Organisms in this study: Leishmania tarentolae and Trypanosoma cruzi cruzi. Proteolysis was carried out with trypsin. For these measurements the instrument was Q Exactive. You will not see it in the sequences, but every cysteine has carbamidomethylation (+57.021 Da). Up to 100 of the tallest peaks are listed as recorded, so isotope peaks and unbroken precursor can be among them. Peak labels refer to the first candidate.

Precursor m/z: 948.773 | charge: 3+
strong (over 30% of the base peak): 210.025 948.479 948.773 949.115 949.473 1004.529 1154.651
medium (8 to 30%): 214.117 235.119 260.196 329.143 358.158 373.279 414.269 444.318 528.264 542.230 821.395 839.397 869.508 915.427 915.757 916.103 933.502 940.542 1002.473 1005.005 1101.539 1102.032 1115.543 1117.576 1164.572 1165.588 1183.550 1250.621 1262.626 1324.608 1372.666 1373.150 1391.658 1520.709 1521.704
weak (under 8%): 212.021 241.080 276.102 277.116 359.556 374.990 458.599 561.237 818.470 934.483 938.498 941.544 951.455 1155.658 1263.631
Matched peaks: y2 260.20 | y3 373.28 | y4 444.32 | y7 818.47 | y8 933.50 | y9 1004.53 | y10 1164.57 | y11 1324.61 | b2 214.12 | b3 329.14 | b7 839.40 | b8 1002.47 | b9 1115.54 | b10 1262.63 | b11 1391.66 | b12 1520.71 | y8-CH4SO 869.51 | y9-CH4SO 940.54 | b7-H2O 821.40 | parent(3+) 948.77 | int. PH 235.12 | int. FE 277.12 | y9-CH4SO 13C 941.54 | parent(3+) 13C 949.12 | b10 13C 1263.63 | b12 13C 1521.70
First choice: NVDIPHYYLFEECCADNM(+15.99)LALIK
Est. probability: 0.99
Calculated mass: 2843.2969 Da
Intensity explained: 52%
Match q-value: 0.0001
Neutral mass: 2843.297 Da